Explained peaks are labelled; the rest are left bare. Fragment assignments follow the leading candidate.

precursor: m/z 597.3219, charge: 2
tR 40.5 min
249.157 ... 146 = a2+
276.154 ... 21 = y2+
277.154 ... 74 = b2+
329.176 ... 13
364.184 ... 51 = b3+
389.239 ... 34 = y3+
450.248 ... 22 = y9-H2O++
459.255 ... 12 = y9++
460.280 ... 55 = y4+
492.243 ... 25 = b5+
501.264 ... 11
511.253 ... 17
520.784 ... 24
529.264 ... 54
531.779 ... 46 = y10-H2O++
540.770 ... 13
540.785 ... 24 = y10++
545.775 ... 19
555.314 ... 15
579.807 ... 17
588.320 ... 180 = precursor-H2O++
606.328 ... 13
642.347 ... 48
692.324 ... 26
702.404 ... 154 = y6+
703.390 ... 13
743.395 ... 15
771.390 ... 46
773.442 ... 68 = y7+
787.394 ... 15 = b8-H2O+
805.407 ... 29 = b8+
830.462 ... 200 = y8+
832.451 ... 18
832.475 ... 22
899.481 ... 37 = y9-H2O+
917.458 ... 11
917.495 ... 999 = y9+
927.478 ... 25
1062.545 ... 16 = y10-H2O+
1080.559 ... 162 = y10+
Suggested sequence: LYSGALEAIEK 99%
Modified residues: none
Elemental formula: C54H88N12O18
Theoretical neutral mass: 1192.6340 Da
Matched intensity: 85%
Bonds covered: 8 of 10
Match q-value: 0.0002
From protein: Rubrerythrin (NEF87_000310, A0ABY6HKI0)
Protein's organism: Candidatus Lokiarchaeum
Observed mass: 1192.629 Da
Order not fixed by the main ion series: L6-E7, E10-K11

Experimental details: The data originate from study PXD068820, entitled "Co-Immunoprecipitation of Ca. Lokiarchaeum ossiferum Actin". The sample comes from Candidatus Lokiarchaeum ossiferum. Experimental condition: material: formaldehyde-crosslinked cell lysate; treatment: anti-Lokiactin antibody pull-down; extract: immunoprecipitation, on-bead digest. Proteolysis: trypsin. Instrument: timsTOF HT.